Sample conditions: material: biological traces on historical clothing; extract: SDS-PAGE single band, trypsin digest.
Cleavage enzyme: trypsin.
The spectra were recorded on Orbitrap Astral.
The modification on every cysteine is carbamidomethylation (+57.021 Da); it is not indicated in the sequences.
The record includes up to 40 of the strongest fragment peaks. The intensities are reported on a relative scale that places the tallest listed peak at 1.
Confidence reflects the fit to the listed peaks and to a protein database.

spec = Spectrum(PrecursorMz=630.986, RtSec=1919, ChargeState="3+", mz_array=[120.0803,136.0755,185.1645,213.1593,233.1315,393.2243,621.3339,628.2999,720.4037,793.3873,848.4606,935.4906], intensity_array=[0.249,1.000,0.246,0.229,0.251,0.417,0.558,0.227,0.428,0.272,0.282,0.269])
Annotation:
  393.2243 y3
  621.3339 y5
  720.4037 y6
  848.4606 y7
  935.4906 y8
  793.3873 b8
  233.1315 a2
  185.1645 int(IV-CO)
  213.1593 int(IV)
  120.0803 imm F
  136.0755 imm Y
Best match: M(+15.99)IVAGFSAYSQVLDFAR
Estimated probability: 0.90
Modified residues: oxidation on M1; Share of listed intensity explained: 95%; Backbone bonds with an ion: 6 of 16; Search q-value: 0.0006; Precursor neutral mass: 1889.936 Da; Order not shown by the fragments: M1-A8, L13-D14, F15-R17